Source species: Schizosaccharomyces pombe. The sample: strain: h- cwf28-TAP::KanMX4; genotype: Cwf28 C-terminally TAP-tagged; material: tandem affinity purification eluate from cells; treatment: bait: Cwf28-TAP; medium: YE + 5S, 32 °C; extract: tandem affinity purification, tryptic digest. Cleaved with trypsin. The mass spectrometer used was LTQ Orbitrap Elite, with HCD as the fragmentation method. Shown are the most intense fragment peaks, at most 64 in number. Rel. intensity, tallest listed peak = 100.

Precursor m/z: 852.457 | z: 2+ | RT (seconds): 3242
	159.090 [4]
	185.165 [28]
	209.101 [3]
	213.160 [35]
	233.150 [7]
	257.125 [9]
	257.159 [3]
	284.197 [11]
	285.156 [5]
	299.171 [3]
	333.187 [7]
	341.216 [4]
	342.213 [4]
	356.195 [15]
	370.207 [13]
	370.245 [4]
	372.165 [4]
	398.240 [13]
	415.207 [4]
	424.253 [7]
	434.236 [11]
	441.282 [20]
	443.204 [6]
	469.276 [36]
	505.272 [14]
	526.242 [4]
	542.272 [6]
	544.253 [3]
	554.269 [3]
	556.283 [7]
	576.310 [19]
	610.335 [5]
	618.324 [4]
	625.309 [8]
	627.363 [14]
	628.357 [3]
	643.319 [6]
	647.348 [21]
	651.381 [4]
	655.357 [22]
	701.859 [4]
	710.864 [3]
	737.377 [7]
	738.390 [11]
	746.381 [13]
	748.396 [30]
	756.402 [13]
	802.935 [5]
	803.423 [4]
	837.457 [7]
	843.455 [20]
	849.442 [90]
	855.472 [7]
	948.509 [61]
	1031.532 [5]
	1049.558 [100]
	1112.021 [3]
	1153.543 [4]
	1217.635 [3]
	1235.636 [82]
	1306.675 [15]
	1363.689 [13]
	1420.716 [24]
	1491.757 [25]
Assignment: VLAGGAWTVTTAAATSAR (confidence 99%)
Elemental formula: C74H122N22O24
Bond coverage: 14 of 17
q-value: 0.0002
Protein match: Large ribosomal subunit protein eL43A (rpl4301, Q9HGL8)
Neutral mass: 1702.899 Da
Matched peaks:
mz,ion
159.090,immonium W
185.165,a_2
213.160,b_2
257.125,internal AGGA
284.197,b_3
299.171,internal LAGG
333.187,y_3
341.216,b_4
370.245,a_5
372.165,internal GGAW
398.240,b_5
434.236,y_4
441.282,a_6
469.276,b_6
505.272,y_5
576.310,y_6
618.324,y_12²⁺
627.363,a_7
647.348,y_7
655.357,b_7
701.859,y_15-H2O²⁺
710.864,y_15²⁺
737.377,y_16-H2O²⁺
738.390,b_8-H2O
746.381,y_16²⁺
748.396,y_8
756.402,b_8
837.457,b_9-H2O
843.455,precursor-H2O²⁺
849.442,y_9
855.472,b_9
948.509,y_10
1049.558,y_11
1217.635,y_12-H2O
1235.636,y_12
1306.675,y_13
1363.689,y_14
1420.716,y_15
1491.757,y_16